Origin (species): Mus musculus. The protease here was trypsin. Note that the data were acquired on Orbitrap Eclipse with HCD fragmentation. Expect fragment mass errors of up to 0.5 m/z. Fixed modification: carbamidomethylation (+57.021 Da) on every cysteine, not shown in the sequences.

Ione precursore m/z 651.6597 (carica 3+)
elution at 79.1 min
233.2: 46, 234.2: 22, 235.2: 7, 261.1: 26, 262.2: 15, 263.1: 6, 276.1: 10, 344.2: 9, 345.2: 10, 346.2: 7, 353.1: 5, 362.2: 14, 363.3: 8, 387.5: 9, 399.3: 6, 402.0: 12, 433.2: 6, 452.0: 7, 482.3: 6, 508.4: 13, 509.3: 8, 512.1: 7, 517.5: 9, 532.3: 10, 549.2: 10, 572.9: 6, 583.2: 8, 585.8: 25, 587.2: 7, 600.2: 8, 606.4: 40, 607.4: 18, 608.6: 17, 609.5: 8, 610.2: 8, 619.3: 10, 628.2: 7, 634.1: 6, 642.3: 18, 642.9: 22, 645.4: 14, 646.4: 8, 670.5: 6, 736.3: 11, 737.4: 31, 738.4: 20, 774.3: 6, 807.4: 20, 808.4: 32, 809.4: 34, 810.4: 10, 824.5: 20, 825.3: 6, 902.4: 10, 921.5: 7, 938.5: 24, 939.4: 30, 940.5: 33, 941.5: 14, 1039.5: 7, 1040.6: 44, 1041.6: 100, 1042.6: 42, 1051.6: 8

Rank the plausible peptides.
1. FQQQLEQLNSMGFINR	0.98

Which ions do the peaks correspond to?
- 276.1: b2
- 402.0: y3
- 508.4: b8++
- 532.3: b4
- 549.2: y4
- 606.4: y5
- 607.4: y5 13C
- 645.4: b5
- 646.4: b5 13C
- 737.4: y6
- 774.3: b6
- 807.4: y7-NH3
- 824.5: y7
- 825.3: y7 13C
- 902.4: b7
- 921.5: y8-NH3
- 938.5: y8
- 1051.6: y9

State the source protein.
Ubiquilin-4 (Ubqln4, Q99NB8), residues 554 to 569.

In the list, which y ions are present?
y3, y4, y5, y6, y7, y8 and y9.